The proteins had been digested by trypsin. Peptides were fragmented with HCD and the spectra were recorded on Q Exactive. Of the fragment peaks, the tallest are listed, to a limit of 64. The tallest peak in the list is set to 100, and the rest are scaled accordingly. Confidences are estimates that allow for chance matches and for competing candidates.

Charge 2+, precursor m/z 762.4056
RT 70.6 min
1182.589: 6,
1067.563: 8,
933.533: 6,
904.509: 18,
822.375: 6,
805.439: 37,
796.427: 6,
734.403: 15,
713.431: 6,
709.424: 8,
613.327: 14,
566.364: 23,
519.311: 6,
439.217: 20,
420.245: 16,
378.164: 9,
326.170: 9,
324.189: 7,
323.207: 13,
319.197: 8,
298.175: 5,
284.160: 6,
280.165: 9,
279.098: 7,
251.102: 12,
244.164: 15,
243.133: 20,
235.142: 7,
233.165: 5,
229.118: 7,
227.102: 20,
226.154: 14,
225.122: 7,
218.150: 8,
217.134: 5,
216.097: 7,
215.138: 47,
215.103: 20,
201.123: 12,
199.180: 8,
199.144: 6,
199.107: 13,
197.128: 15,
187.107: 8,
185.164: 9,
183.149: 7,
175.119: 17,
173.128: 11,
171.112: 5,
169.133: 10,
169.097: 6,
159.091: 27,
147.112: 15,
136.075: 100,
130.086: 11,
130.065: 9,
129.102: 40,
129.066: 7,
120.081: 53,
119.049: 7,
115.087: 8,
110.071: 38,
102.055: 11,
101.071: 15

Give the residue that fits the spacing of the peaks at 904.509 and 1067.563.
Taking the difference yields 163.054, in agreement with tyrosine (Y), residue mass 163.063.

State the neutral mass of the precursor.
First m/z − 1.00728, then × 2: 1522.797 Da.

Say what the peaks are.
| m/z | ion |
|---|---|
| 147.112 | y1 +K |
| 218.150 | y2 +A |
| 319.197 | y3 +T |
| 420.245 | y4 +T |
| 519.311 | y5 +V |
| 734.403 | y7 +SQ |
| 805.439 | y8 +A |
| 904.509 | y9 +V |
| 1067.563 | y10 +Y |
| 1182.589 | y11 +D |
| 243.133 | b2 +EI |
| 129.102 | y1-H2O |
| 130.086 | y1-NH3 |
| 201.123 | y2-NH3 |
| 225.122 | b2-H2O |
| 324.189 | b3-H2O |
| 439.217 | b4-H2O |
| 102.055 | a1 |
| 215.138 | a2 |
| 378.164 | internal VDY |
| 101.071 | Q immonium |
| 136.075 | Y immonium |

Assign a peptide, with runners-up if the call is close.
EIVDYVASQVTTAK - 0.90

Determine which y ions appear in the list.
y1, y2, y3, y4, y5, y7, y8, y9, y10 and y11.

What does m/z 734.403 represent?
The identity of the m/z 734.403 peak is y7: the last 7 residues (SQVTTAK), charge 1+.

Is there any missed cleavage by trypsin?
Missed cleavages: none.